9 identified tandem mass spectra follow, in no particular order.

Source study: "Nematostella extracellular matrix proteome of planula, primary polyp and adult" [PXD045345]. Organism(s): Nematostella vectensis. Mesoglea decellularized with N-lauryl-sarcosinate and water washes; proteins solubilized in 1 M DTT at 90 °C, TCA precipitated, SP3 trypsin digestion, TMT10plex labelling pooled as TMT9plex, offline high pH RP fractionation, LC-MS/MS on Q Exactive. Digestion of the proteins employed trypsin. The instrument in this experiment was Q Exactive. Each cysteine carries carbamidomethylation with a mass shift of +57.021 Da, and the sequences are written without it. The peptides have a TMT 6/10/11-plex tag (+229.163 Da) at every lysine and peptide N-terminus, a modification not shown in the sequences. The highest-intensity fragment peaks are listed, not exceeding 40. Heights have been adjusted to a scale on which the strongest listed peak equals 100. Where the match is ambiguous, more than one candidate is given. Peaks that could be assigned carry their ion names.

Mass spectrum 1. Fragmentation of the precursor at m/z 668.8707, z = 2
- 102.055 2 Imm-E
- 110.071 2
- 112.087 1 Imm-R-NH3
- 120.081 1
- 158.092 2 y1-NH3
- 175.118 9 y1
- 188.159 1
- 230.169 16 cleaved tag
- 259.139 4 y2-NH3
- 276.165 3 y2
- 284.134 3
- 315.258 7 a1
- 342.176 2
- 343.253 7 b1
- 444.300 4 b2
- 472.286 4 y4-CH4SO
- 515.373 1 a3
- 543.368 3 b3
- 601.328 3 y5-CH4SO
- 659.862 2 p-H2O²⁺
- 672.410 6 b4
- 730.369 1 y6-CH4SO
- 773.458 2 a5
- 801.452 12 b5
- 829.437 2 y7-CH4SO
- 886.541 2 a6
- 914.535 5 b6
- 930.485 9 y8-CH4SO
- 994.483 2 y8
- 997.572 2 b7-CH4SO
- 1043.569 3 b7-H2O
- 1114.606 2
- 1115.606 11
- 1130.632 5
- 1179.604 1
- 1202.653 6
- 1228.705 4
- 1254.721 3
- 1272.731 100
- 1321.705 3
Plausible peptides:
1) ITVEELM[Oxidation]TR: secure

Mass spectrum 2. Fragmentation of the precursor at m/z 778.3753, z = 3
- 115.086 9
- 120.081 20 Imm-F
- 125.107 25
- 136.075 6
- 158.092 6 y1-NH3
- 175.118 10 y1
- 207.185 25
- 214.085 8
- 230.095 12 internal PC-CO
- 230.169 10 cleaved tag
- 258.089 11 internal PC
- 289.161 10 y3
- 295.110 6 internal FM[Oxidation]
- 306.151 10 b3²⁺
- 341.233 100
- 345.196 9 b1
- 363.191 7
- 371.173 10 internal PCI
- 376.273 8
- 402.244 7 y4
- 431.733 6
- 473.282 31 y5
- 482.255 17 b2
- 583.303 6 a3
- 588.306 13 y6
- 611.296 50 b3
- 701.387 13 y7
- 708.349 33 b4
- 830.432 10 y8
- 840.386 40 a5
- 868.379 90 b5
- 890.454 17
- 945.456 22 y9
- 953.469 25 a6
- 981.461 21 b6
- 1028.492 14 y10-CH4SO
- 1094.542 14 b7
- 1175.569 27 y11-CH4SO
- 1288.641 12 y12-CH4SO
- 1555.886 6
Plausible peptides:
1) DHEPCIIFM[Oxidation]DEIDAIGGR: secure

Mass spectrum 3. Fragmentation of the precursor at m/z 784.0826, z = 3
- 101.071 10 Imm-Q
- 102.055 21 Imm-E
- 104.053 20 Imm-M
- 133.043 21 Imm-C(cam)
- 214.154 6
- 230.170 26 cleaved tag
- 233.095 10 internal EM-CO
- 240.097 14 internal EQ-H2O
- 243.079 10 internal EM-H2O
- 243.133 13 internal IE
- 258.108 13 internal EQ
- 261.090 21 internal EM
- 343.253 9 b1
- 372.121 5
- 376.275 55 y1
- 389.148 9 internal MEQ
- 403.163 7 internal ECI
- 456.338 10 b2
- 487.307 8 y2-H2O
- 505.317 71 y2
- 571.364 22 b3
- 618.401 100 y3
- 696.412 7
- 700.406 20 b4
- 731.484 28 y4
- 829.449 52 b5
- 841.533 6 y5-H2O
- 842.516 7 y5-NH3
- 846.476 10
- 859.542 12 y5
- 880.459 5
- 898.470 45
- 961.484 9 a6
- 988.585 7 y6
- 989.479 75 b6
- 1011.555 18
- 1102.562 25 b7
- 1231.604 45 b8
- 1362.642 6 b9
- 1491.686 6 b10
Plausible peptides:
1) IIDEECIEMEQIIEK: secure

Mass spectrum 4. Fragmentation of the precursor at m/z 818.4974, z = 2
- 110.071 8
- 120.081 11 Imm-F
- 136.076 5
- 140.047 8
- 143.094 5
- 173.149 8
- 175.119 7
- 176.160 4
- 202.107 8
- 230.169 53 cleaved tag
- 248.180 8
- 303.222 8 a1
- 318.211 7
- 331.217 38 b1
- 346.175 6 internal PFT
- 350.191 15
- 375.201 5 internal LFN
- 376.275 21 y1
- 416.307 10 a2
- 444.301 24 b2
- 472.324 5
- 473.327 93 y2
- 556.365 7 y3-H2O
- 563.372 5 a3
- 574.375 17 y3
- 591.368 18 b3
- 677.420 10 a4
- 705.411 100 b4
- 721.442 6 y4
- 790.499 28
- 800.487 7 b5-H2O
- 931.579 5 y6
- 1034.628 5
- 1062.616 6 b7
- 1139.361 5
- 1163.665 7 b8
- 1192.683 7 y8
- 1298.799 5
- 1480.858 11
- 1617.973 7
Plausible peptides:
1) TLFNIPFTPK: secure

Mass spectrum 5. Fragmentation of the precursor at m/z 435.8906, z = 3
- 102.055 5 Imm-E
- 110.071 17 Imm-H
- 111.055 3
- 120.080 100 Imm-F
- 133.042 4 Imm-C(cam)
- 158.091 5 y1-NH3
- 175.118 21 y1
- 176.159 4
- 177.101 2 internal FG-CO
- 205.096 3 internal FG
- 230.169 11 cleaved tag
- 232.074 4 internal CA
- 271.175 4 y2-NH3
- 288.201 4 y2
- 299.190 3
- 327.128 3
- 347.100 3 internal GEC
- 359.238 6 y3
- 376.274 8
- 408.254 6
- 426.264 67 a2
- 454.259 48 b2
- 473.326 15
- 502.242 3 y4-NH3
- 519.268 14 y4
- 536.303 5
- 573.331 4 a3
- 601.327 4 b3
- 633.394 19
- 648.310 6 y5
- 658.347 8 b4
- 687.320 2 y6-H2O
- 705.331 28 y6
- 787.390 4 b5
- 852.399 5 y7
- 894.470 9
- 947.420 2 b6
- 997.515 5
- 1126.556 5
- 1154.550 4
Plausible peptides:
1) SHFGECALR: secure

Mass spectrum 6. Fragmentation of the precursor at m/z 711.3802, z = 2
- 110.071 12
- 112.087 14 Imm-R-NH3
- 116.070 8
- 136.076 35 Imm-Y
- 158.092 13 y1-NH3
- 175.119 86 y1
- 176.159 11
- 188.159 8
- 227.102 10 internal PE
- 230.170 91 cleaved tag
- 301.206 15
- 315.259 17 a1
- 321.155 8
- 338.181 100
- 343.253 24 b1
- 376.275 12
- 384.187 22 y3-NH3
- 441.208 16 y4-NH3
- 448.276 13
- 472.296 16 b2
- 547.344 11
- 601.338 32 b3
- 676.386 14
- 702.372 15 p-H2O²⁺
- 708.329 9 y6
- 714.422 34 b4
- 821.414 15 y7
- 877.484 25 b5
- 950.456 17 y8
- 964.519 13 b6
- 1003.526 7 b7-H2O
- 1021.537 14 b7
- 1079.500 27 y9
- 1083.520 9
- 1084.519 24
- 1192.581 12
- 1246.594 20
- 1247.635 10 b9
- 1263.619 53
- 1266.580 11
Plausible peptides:
1) IEELYSGPER: secure

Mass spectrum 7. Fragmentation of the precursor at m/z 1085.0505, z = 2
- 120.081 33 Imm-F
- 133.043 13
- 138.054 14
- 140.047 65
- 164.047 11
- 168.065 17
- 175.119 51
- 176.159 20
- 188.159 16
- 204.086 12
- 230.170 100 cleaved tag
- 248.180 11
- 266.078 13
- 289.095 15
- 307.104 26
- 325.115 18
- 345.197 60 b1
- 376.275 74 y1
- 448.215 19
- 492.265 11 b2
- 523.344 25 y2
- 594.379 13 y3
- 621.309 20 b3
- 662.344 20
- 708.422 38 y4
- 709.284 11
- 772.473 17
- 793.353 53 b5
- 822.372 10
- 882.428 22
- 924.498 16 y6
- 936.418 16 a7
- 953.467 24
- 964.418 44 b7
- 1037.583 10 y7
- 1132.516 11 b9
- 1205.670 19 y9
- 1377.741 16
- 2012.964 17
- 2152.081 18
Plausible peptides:
1) DFEGDGNPALTDNAFK: secure

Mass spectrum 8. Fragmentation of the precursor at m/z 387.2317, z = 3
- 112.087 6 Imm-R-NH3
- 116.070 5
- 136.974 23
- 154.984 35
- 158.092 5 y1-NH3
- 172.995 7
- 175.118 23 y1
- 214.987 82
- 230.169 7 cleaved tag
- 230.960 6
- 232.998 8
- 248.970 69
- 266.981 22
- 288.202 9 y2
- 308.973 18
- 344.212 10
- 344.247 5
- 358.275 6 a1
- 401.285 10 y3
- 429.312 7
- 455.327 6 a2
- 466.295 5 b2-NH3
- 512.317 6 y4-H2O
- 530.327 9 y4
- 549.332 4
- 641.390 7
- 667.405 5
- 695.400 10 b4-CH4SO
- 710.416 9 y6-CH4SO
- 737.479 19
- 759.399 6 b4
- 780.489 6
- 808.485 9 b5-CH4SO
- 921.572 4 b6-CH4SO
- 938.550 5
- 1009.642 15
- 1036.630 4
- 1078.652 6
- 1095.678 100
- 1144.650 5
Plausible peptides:
1) RPM[Oxidation]ELLR: probable

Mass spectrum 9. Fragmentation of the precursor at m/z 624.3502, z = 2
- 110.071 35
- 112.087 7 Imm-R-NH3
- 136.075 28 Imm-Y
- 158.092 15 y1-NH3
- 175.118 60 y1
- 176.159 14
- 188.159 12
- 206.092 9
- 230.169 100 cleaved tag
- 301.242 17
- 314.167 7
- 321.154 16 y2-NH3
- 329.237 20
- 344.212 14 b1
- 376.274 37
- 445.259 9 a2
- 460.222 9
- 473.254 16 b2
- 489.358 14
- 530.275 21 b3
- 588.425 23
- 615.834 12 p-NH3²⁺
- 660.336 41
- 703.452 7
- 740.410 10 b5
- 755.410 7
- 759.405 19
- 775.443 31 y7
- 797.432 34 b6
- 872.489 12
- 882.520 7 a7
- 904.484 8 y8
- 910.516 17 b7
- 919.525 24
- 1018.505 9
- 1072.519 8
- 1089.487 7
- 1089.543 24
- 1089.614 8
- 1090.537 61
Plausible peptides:
1) NEGPIGLYR: secure